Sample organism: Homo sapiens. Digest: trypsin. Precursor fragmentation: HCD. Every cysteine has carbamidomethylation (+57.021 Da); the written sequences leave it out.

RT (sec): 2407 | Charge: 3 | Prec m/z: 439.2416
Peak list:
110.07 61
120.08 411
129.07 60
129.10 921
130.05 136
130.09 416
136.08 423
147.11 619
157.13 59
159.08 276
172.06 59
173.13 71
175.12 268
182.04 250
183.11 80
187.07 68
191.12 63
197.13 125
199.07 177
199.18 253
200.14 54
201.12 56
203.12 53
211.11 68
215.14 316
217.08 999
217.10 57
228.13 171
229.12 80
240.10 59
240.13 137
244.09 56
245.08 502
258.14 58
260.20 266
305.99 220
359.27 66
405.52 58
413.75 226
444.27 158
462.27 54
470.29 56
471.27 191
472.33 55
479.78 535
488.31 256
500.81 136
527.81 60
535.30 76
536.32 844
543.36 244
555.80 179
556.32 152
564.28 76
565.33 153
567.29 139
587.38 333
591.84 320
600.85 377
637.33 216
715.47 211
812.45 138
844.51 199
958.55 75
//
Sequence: N[+0.9840]ELNEKVEVLK (very strong)
Elemental formula: C57H98N14O21 | Intensity explained: 60% | Precursor neutral mass: 1314.703 Da
Assignments: {"y1-H2O": 129.10, "y1-NH3": 130.09, "y1": 147.11, "LN-CO internal": 200.14, "VE-CO internal": 201.12, "VE-H2O internal": 211.11, "a2": 217.08, "LN internal": 228.13, "VE internal": 229.12, "EK-H2O internal": 240.13, "NE internal": 244.09, "b2": 245.08, "EK internal": 258.14, "y2": 260.20, "y3": 359.27, "y7-H2O++": 413.75, "y4-H2O": 470.29, "y8-NH3++": 471.27, "y8++": 479.78, "y4": 488.31, "y9-NH3++": 527.81, "y9++": 536.32, "y5": 587.38, "y10-H2O++": 591.84, "y10++": 600.85, "y6": 715.47, "y7": 844.51, "y8": 958.55}